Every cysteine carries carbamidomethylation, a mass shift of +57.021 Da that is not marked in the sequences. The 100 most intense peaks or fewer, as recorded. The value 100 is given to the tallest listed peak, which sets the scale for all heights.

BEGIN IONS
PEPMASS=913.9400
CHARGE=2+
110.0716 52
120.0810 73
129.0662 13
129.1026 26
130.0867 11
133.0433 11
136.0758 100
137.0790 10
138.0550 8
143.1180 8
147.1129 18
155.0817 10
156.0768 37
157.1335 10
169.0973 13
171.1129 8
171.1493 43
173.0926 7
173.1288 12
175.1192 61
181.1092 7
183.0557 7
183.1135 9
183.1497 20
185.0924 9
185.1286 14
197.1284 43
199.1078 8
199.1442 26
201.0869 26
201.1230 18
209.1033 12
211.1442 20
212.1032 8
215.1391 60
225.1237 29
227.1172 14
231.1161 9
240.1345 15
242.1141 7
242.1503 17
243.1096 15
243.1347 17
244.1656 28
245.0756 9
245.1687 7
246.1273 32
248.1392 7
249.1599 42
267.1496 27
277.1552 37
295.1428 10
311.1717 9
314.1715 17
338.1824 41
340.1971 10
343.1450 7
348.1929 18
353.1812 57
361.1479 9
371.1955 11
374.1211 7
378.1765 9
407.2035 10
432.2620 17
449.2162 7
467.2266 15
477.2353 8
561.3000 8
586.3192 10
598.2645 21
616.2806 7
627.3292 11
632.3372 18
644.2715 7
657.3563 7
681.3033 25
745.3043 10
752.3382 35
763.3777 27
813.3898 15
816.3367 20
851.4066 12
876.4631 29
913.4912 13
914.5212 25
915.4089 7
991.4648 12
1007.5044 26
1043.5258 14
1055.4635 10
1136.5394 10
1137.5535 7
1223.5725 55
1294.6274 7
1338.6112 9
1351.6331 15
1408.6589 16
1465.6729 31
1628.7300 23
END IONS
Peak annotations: {"136.0758": "Y immonium", "137.0790": "Y immonium isotope", "171.1493": "a2", "175.1192": "y1", "199.1442": "b2", "243.1096": "internal GGGA", "371.1955": "internal AEAV", "432.2620": "y4", "561.3000": "y5", "632.3372": "y6", "763.3777": "y7", "876.4631": "y8", "1007.5044": "y9", "1136.5394": "y10", "1223.5725": "y11", "1294.6274": "y12", "1351.6331": "y13", "1408.6589": "y14", "1465.6729": "y15", "1628.7300": "y16"}
Shortlist:
* VVYGGGASEMLMAEAVSR - 99%
Matched intensity: 28% | From protein: T-complex protein 1 subunit beta (LOC118263692, A0A9R0CWS6) | Species: Spodoptera frugiperda | Precursor neutral mass: 1825.865 Da

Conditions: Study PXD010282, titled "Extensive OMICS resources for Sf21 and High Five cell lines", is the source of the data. Organisms in this study: Spodoptera frugiperda and Trichoplusia ni. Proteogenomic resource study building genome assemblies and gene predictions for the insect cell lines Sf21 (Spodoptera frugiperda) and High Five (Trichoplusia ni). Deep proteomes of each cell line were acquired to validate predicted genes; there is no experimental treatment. Sample details: strain: Sf21; material: cells; extract: tryptic peptides, high pH reversed-phase prefractionated; method: MaxQuant Andromeda peak list, HCD FTMS. The protease here was trypsin. Peaks come from MaxQuant's processed lists, in which most multiply charged fragments are given as 1+.